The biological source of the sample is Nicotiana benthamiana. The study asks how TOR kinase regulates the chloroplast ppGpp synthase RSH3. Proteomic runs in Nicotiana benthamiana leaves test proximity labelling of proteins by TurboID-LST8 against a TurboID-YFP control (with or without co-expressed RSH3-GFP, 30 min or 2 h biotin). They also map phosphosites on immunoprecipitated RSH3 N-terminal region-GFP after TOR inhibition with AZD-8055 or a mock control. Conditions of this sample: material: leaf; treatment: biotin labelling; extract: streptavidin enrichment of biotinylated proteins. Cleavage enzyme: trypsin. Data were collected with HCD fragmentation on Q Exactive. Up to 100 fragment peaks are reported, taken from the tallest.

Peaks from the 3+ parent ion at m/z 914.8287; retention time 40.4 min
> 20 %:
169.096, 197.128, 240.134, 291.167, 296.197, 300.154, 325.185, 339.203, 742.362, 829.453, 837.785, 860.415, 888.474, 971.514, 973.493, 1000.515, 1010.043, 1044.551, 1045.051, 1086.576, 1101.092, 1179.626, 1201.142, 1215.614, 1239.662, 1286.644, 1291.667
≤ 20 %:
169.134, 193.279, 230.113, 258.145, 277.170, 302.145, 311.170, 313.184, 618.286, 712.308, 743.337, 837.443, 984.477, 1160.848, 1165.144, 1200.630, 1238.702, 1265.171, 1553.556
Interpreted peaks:
  291.167 y3 +SGK
  712.308 y6 +EYE
  1291.667 y11
  888.474 y15(2+)
  1044.551 y18(2+) +AQL
  1101.092 y19(2+) +L
  1165.144 y20(2+) +Q
  1200.630 y21(2+) +A
  1000.515 y17-NH3(2+)
  197.128 b2-H2O
  325.185 b3-H2O
  837.443 b8-NH3
  339.203 internal-PQI
  1045.051 y18(2+) iso1
  1201.142 y21(2+) iso1
Proposed sequence: LTQAQLAQLINEKPQIIQEYESGK (fairly high, 90%)
Formula: C121H200N32O40; Matched intensity: 38%; Precursor neutral mass: 2741.464 Da; Order not shown by the fragments: L1-Q3, A7-L9, I10-K13, P14-Q18, E19-E21, S22-K24